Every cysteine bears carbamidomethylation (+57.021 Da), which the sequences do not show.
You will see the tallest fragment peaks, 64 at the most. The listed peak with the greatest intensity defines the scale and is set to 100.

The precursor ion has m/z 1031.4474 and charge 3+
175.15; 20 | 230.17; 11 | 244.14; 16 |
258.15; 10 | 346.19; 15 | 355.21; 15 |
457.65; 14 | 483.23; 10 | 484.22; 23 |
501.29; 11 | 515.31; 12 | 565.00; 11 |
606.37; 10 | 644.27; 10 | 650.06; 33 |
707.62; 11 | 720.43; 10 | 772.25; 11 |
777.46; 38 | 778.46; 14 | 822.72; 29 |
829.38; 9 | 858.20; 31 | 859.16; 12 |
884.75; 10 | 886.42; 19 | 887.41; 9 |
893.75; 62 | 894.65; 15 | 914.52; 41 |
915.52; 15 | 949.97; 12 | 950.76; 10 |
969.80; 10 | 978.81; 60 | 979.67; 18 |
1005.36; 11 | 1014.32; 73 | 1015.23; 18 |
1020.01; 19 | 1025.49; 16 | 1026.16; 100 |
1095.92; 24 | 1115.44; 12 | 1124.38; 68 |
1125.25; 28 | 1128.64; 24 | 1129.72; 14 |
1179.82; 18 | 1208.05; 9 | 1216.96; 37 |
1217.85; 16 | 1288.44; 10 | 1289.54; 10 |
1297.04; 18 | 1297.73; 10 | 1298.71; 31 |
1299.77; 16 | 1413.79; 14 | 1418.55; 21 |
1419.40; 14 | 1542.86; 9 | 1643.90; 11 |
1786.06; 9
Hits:
1. QEGGECGQGYAGIAATEDGLVDHGNSQTDR, secure
Mods: only the fixed ones | Monoisotopic mass: 3091.3173 Da | Error: +1.0 ppm | Intensity explained: 69% | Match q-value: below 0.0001 | Protein's organism: Toxoplasma gondii | Residues whose order the peaks leave open: Q1-E2, G3-E5, G7-Q8, G19-L20, S26-D29
Peaks accounted for:
175.15; 20 [y(1)] | 230.17; 11 [a(2)] | 244.14; 16 [unassigned] |
258.15; 10 [b(2)] | 346.19; 15 [unassigned] | 355.21; 15 [b(4)-NH3] |
457.65; 14 [unassigned] | 483.23; 10 [b(5)-H2O] | 484.22; 23 [b(5)-NH3] |
501.29; 11 [b(5)] | 515.31; 12 [y(9)^2+] | 565.00; 11 [y(10)^2+] |
606.37; 10 [y(5)] | 644.27; 10 [b(6)-NH3] | 650.06; 33 [y(12)^2+] |
707.62; 11 [y(13)^2+] | 720.43; 10 [y(6)] | 772.25; 11 [unassigned] |
777.46; 38 [y(7)] | 778.46; 14 [y(7) iso1] | 822.72; 29 [y(15)^2+] |
829.38; 9 [b(8)-NH3] | 858.20; 31 [y(16)^2+] | 859.16; 12 [unassigned] |
884.75; 10 [unassigned] | 886.42; 19 [b(9)-NH3] | 887.41; 9 [b(9)-NH3 iso1] |
893.75; 62 [y(17)^2+] | 894.65; 15 [unassigned] | 914.52; 41 [y(8)] |
915.52; 15 [y(8) iso1] | 949.97; 12 [y(18)^2+] | 950.76; 10 [unassigned] |
969.80; 10 [unassigned] | 978.81; 60 [y(19)^2+] | 979.67; 18 [unassigned] |
1005.36; 11 [unassigned] | 1014.32; 73 [y(20)^2+] | 1015.23; 18 [unassigned] |
1020.01; 19 [unassigned] | 1025.49; 16 [precursor-H2O^3+] | 1026.16; 100 [unassigned] |
1095.92; 24 [y(21)^2+] | 1115.44; 12 [unassigned] | 1124.38; 68 [y(22)^2+] |
1125.25; 28 [unassigned] | 1128.64; 24 [y(10)] | 1129.72; 14 [y(10) iso1] |
1179.82; 18 [unassigned] | 1208.05; 9 [unassigned] | 1216.96; 37 [y(24)^2+] |
1217.85; 16 [unassigned] | 1288.44; 10 [unassigned] | 1289.54; 10 [unassigned] |
1297.04; 18 [y(25)^2+] | 1297.73; 10 [unassigned] | 1298.71; 31 [y(12)] |
1299.77; 16 [y(12) iso1] | 1413.79; 14 [y(13)] | 1418.55; 21 [y(28)^2+] |
1419.40; 14 [unassigned] | 1542.86; 9 [y(14)] | 1643.90; 11 [y(15)] |
1786.06; 9 [unassigned]

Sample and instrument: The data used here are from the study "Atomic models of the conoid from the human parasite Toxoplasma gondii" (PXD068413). The biological material was derived from Toxoplasma gondii. Proteolysis was carried out with trypsin. Tandem mass spectra were obtained on Orbitrap Eclipse. Fragment masses are of low resolution, good to about 0.5 m/z.